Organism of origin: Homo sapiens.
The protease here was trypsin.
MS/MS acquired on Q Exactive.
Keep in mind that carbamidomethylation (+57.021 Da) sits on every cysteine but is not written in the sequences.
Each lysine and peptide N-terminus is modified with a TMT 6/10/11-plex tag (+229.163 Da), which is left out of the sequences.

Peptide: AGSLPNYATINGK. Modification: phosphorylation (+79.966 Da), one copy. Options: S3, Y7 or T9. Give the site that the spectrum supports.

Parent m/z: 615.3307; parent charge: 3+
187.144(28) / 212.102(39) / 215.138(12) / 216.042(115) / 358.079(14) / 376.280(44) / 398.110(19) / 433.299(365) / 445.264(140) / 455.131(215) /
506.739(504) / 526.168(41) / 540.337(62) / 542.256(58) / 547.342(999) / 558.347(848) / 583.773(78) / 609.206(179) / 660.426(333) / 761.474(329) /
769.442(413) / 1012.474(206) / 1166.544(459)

What is seen for y5 at 761.474 and b7 at 1012.474 fits Y7 and does not fit T9. Ion evidence (b3 at 445.264, b4 at 558.347 and b6 at 769.442) fits Y7, not S3. The site is Y7, that is, AGSLPNY[Phospho]ATINGK.

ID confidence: near certain, 99%
Ions assigned: 376.28 y1 +K; 433.30 y2 +G; 547.34 y3 +N; 660.43 y4 +I; 761.47 y5 +T; 445.26 b3 +AGS; 558.35 b4 +L; 769.44 b6 +PN; 1012.47 b7 +Y[Phospho]; 540.34 b4-H2O; 1166.54 b9-H2O; 187.14 internal-TI-CO; 212.10 internal-PN; 215.14 internal-TI; 358.08 internal-NY[Phospho]; 455.13 internal-PNY[Phospho]; 526.17 internal-PNY[Phospho]A; 216.04 immonium Y(ph)